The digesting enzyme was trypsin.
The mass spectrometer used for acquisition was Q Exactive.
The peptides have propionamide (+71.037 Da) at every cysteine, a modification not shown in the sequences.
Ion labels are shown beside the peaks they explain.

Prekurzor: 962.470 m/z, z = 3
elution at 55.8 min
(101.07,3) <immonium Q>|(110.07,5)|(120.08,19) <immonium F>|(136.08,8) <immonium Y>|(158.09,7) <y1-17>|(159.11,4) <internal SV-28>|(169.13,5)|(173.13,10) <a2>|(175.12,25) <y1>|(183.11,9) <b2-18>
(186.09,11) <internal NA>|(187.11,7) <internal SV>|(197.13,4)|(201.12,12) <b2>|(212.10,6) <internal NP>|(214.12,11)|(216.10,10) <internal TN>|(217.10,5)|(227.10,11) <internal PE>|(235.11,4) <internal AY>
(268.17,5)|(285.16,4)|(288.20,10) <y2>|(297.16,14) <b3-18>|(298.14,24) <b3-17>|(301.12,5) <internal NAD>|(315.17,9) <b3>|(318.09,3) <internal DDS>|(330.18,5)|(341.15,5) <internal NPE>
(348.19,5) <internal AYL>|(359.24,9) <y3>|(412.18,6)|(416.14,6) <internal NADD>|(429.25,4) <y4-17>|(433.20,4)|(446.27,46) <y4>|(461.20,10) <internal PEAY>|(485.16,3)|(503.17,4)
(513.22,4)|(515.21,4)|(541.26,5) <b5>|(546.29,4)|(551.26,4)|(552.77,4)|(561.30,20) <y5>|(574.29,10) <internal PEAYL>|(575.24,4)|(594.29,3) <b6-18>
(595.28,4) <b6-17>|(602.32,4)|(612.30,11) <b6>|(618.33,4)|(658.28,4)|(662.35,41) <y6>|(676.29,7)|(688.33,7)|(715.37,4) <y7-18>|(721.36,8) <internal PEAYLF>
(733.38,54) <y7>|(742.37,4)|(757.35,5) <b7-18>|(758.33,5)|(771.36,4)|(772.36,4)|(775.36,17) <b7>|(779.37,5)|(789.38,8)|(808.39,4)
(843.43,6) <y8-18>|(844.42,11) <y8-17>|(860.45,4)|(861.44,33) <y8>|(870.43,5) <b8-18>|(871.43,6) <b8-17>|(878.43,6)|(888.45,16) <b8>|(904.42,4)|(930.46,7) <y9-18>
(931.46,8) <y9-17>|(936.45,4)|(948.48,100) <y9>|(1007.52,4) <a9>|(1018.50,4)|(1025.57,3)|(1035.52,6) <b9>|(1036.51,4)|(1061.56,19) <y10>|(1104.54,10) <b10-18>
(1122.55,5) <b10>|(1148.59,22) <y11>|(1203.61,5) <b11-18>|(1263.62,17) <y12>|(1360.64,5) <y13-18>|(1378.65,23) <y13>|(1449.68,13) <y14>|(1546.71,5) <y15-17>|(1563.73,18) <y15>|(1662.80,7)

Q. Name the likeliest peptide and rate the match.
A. VTNPEAYLFSVTNADDSLSQATDSALR (prob. 99%)